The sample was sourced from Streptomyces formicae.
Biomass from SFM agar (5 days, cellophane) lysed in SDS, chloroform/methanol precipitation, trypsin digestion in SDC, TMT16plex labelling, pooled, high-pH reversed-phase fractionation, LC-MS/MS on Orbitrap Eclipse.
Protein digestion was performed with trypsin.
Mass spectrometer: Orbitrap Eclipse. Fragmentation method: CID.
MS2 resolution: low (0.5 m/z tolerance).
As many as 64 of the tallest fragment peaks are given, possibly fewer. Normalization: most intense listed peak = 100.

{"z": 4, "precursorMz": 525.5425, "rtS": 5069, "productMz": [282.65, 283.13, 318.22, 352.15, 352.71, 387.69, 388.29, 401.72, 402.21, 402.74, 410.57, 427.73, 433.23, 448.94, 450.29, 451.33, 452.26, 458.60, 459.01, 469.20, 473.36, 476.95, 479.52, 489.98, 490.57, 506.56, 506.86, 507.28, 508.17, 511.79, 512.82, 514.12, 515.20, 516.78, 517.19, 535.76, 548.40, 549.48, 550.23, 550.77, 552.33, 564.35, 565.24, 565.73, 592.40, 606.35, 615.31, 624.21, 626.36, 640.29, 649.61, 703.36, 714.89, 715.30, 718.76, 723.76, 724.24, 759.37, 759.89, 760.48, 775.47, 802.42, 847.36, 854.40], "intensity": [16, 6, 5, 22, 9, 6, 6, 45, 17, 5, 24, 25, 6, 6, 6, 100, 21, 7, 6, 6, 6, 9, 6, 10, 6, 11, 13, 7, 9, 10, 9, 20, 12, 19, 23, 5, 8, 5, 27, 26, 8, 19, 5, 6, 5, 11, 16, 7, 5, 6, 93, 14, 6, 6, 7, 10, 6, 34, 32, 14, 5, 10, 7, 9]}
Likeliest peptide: [TMTpro]-WDPVNLTC[Carbamidomethyl]SSALK[TMTpro], 99%
Modified residues: a TMTpro tag on the N-terminus, carbamidomethylation on C8 and a TMTpro tag on K13
Elemental formula: C81[13C]14H153N19[15N]4O27S
Cleavages seen: 7 of 12
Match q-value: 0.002
From protein: Uncharacterized protein (KY5_6405c, A0A291QIZ3)
Residues: 228-240
Protein's organism: Streptomyces formicae
Observed mass: 2098.141 Da
Fragment assignments: 451.33 y1, 564.35 y2, 535.76 y7²⁺, 592.40 y8²⁺, 649.61 y9²⁺, 606.35 b2, 703.36 b3, 802.42 b4, 401.72 b4²⁺, 759.37 b11-H2O²⁺, 452.26 y1 13C, 565.24 y2 13C